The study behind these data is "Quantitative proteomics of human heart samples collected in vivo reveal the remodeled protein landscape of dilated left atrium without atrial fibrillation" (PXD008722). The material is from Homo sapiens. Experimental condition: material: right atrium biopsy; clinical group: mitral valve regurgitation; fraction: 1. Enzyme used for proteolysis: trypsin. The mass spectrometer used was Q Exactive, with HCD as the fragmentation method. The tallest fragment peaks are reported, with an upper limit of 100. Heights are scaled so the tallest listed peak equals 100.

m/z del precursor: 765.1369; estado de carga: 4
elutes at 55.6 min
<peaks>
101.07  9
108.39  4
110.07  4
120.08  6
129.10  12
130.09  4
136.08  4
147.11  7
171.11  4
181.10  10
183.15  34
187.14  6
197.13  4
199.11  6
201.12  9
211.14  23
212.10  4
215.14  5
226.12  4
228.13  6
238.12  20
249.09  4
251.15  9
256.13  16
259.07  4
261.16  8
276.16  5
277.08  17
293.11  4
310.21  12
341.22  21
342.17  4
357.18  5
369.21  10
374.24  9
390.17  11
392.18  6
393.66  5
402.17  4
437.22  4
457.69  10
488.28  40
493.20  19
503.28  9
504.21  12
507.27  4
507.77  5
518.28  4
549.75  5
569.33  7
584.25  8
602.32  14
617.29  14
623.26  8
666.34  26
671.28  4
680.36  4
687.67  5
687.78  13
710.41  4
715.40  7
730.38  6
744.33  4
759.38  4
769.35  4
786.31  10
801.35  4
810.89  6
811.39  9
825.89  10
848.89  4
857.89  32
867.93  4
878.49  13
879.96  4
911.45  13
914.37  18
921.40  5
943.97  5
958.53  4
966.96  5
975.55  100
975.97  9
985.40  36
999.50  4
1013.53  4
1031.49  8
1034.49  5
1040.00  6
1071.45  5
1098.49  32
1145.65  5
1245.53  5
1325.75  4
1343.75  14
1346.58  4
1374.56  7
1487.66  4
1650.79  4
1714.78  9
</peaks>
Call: HLEGM(ox)SDQAIM(ox)ELNLPTGIPIVYELNK (almost certain)
Modifications: oxidation on M5 and oxidation on M11; Molecular formula: C134H217N33O44S2; Intensity explained: 77%; Protein's organism: Homo sapiens; Precursor neutral mass: 3056.518 Da
Marked peaks: 101.07 [immonium Q] | 110.07 [immonium H] | 129.10 [y(1)-H2O] | 130.09 [y(1)-NH3] | 136.08 [immonium Y] | 147.11 [y(1)] | 171.11 [internal GI] | 181.10 [internal PT-H2O] | 183.15 [internal LP-CO] | 199.11 [internal PT] | 211.14 [internal LP] | 228.13 [internal LN] | 238.12 [internal PTG-H2O] | 249.09 [internal M(ox)E-CO] | 251.15 [b(2)] | 256.13 [internal PTG] | 259.07 [internal M(ox)E-H2O] | 261.16 [y(2)] | 277.08 [internal M(ox)E] | 293.11 [internal YE] | 310.21 [internal PIV] | 341.22 [internal LNL] | 357.18 [internal ELN] | 369.21 [internal LPTG] | 374.24 [y(3)] | 390.17 [internal IM(ox)E] | 392.18 [internal VYE] | 393.66 [b(7) 2+] | 437.22 [b(4)] | 457.69 [b(8) 2+] | 488.28 [y(8) 2+] | 493.20 [b(9) 2+] | 503.28 [y(4)] | 504.21 [internal M(ox)ELN] | 549.75 [b(10) 2+] | 584.25 [b(5)] | 602.32 [internal PIVYE] | 623.26 [b(11) 2+] | 666.34 [y(5)] | 671.28 [b(6)] | 687.78 [b(12) 2+] | 715.40 [internal PIVYEL] | 744.33 [b(13) 2+] | 786.31 [b(7)] | 801.35 [b(14) 2+] | 848.89 [b(15)-H2O 2+] | 857.89 [b(15) 2+] | 878.49 [y(7)] | 914.37 [b(8)] | 921.40 [b(9)-CH4SO] | 975.55 [y(8)] | 985.40 [b(9)] | 1034.49 [b(10)-CH4SO] | 1098.49 [b(10)] | 1145.65 [y(10)] | 1245.53 [b(11)] | 1325.75 [y(12)-H2O] | 1343.75 [y(12)] | 1374.56 [b(12)] | 1714.78 [b(15)]